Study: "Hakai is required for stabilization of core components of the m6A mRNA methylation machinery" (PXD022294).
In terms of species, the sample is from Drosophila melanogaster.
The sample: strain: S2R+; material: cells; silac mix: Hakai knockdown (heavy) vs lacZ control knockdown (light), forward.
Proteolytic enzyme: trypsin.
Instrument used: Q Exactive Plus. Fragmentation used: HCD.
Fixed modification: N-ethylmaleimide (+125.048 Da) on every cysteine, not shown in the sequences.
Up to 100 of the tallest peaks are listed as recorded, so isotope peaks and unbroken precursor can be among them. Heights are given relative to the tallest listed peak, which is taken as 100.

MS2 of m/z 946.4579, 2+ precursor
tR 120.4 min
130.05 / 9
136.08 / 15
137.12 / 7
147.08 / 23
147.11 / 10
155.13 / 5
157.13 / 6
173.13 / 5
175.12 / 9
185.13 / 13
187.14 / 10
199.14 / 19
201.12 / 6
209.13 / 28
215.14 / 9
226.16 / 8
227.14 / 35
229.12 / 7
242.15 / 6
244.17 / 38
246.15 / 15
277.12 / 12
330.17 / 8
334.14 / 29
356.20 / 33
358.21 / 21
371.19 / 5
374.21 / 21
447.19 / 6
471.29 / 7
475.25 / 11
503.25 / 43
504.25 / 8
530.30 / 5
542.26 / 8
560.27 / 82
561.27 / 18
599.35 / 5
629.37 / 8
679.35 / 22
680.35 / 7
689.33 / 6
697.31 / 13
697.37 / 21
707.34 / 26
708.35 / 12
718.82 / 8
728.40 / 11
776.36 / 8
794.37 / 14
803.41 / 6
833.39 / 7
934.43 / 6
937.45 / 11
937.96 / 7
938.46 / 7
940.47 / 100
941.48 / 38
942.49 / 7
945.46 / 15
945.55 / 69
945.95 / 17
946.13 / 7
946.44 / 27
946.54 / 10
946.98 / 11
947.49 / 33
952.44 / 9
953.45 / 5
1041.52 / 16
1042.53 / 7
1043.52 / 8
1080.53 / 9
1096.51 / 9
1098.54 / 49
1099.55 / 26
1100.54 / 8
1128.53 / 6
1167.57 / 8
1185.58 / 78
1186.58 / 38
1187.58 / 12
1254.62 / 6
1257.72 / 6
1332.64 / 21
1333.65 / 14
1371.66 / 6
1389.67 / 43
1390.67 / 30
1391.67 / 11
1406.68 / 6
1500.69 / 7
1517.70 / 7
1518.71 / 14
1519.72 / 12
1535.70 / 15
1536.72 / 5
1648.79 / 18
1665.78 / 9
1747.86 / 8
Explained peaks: 147.11 y1 +K, 244.17 y2 +P, 358.21 y3 +N, 471.29 y4 +L, 599.35 y5 +Q, 728.40 y6 +E, 940.47 y8 +PD, 1041.52 y9 +T, 1098.54 y10 +G, 1185.58 y11 +S, 1332.64 y12 +F, 1389.67 y13 +G, 1518.71 y14 +E, 1665.78 y15 +F, 833.39 y15++, 227.14 b2 +(+26.02)-LS, 374.21 b3 +F, 503.25 b4 +E, 560.27 b5 +G, 707.34 b6 +F, 794.37 b7 +S, 952.44 b9 +GT, 226.16 y2-H2O, 1080.53 y10-H2O, 1167.57 y11-H2O, 1371.66 y13-H2O, 1500.69 y14-H2O, 209.13 b2-H2O, 356.20 b3-H2O, 542.26 b5-H2O, 689.33 b6-H2O, 776.36 b7-H2O, 934.43 b9-H2O, 199.14 a2, 475.25 a4, 679.35 a6, 937.45 precursor-H2O++, 242.15 int. QL, 277.12 int. FE, 334.14 int. FEG, 371.19 int. EQL, 697.31 int. PDEQLN, 504.25 b4 iso1, 561.27 b5 iso1, 680.35 a6 iso1, 708.35 b6 iso1, 937.96 precursor-H2O++ iso1, 938.46 precursor-H2O++ iso2, 941.48 y8 iso1, 942.49 y8 iso2, 953.45 b9 iso1, 1042.53 y9 iso1, 1043.52 y9 iso2, 1099.55 y10 iso1, 1100.54 y10 iso2, 1186.58 y11 iso1, 1187.58 y11 iso2, 1333.65 y12 iso1, 1390.67 y13 iso1, 1391.67 y13 iso2, 1519.72 y14 iso1
Proposed sequence: (+26.02)-LSFEGFSGTPDEQLNPK
Probability correct: 0.85
Modified residues: an acetaldehyde adduct on the N-terminus
Calculated monoisotopic mass: 1890.9000 Da
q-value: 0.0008
Organism: Drosophila melanogaster
Neutral mass: 1890.901 Da
Residues whose order the peaks leave open: L1-S2, P10-D11